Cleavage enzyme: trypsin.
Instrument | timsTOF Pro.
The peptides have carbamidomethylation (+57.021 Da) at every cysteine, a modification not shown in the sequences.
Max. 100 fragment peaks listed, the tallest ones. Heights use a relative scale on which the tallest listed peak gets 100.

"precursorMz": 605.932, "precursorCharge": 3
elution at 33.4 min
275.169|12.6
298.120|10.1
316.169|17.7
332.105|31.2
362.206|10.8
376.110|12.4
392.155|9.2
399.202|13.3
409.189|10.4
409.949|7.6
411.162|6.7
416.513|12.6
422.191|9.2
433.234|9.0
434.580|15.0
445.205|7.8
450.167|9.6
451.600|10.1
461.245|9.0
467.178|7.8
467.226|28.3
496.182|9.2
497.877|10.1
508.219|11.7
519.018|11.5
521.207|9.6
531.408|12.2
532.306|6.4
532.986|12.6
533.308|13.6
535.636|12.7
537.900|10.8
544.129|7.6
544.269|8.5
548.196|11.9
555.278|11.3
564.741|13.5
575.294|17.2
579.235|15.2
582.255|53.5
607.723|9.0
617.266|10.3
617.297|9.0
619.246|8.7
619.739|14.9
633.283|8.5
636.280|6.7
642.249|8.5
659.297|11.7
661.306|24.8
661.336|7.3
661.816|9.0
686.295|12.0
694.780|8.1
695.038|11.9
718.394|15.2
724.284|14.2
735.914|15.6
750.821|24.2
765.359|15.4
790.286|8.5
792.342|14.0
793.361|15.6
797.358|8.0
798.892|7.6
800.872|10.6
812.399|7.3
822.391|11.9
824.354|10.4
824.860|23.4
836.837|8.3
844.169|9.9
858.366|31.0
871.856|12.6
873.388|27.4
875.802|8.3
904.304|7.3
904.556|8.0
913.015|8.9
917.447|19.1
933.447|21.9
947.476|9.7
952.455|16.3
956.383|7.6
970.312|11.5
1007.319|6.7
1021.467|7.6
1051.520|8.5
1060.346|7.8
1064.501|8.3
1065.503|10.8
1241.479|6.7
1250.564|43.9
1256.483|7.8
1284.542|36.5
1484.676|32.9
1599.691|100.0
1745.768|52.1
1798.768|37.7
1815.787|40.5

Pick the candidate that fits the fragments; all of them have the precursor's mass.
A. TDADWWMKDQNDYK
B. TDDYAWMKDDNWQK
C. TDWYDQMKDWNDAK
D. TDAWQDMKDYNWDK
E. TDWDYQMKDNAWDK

Choice B, TDDYAWMKDDNWQK. b and y ions matched: 1 for A, 12 for B, 2 for C, 1 for D and 1 for E.

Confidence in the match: 90%
Peak labels:
275.169	y2+
332.105	b3+
461.245	y3+
467.226	y7++
548.196	b5-H2O+
575.294	y4+
617.266	y9-NH3++
661.306	y10++
933.447	y7+
1064.501	y8+
1065.503	y8+ M+1
1241.479	b10+
1250.564	y9+
1484.676	y11+
1599.691	y12+